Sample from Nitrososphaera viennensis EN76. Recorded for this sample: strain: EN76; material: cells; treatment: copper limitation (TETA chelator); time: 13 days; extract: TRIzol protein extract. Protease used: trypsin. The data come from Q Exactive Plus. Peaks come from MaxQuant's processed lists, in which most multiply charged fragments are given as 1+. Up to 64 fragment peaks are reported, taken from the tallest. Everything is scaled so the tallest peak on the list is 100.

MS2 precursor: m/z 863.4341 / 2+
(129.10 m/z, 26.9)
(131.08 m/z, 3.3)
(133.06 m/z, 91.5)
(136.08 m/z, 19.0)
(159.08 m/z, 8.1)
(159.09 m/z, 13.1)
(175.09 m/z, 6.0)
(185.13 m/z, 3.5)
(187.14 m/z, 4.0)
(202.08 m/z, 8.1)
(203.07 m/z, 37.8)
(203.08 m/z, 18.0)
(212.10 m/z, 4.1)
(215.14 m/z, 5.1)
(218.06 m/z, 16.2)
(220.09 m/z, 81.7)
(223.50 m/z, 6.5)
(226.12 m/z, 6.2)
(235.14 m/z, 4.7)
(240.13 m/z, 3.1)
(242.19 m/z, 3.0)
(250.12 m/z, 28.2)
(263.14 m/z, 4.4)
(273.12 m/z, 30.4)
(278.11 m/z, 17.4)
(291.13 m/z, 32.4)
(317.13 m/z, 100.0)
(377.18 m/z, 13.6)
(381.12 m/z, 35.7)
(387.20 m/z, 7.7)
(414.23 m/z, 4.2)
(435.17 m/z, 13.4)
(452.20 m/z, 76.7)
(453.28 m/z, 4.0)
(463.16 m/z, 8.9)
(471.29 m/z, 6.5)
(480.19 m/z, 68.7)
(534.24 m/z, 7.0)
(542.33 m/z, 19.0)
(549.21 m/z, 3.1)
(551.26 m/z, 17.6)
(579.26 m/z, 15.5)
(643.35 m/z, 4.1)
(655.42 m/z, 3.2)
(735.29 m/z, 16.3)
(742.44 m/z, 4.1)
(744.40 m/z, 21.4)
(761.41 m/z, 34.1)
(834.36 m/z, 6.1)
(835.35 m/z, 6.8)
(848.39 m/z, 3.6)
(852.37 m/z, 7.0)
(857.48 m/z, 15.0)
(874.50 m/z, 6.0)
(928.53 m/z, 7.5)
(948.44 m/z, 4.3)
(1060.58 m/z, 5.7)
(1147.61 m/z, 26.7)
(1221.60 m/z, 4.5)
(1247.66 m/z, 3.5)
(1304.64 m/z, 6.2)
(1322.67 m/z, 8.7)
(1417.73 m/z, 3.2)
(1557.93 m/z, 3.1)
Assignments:
133.06  y1
220.09  y2
291.13  y3
761.41  y7
874.50  y8
1060.58  y9
1147.61  y10
203.08  b2
317.13  b3
480.19  b4
579.26  b5
852.37  b7
1221.60  b10
1322.67  b11
202.08  y2-H2O
203.07  y2-NH3
273.12  y3-H2O
857.48  y8-NH3
463.16  b4-NH3
834.36  b7-H2O
835.35  b7-NH3
1304.64  b11-H2O
1417.73  b12-H2O
175.09  a2
452.20  a4
551.26  a5
131.08  int. AS-CO
159.08  int. AS
185.13  int. IA
187.14  int. TI-CO
215.14  int. TI
218.06  int. CN
235.14  int. YV-CO
242.19  int. IK
250.12  int. NY-CO
263.14  int. YV
278.11  int. NY
377.18  int. NYV
381.12  int. CNY
387.20  int. SWI
414.23  int. QTIA
471.29  int. IKQT
136.08  imm Y
159.09  imm W
Hits:
#1 VCNYVSWIKQTIASN (confidence 0.99)
Elemental formula: C77H120N20O23S
Calculated monoisotopic mass: 1724.8556 Da
Error: -1.1 ppm
Intensity explained: 85%
Bond coverage: 12 of 14
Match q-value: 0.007
From protein: Serine protease 1 (PRSS1, P00760)
Residues: 232-246
Neutral mass: 1724.854 Da
Residues whose order the peaks leave open: V1-C2, K9-Q10